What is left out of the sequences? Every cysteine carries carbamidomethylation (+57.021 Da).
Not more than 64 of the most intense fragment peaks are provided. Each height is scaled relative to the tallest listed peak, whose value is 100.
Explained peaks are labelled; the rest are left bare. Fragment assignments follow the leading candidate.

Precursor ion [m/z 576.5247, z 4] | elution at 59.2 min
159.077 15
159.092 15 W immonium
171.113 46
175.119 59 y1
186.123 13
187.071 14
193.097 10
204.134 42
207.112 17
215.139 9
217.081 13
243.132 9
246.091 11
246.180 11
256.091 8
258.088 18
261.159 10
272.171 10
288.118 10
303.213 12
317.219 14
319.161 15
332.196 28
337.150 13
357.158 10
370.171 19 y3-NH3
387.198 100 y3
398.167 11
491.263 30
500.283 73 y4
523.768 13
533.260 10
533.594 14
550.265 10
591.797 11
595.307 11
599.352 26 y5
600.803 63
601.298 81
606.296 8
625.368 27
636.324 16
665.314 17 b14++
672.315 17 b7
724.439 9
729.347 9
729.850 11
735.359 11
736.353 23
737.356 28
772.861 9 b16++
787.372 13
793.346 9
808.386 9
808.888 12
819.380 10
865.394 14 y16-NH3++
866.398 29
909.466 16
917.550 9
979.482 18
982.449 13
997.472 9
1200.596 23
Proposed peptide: AGGKGWDQTGAKGDTNCVIPDR 0.90
PTMs: only the fixed ones
Chemical formula: C95H151N31O34S
Calculated monoisotopic mass: 2302.0760 Da
Precursor error: -2.8 ppm
Matched intensity: 27%
Bond coverage: 7 of 21
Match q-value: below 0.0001
Observed mass: 2302.070 Da
Apparently also in the isolation window: LGTDAAPGHSQVYLDGK, charge 3, m/z 576.96; its peaks: b2 171.113, y2 204.134, y3 319.161, y5 595.307, y8 909.466, y11 1200.596

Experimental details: Species in the dataset: Alteromonas macleodii and Ruegeria pomeroyi DSS-3. Protease for the digest: trypsin. These spectra were measured on Orbitrap Fusion.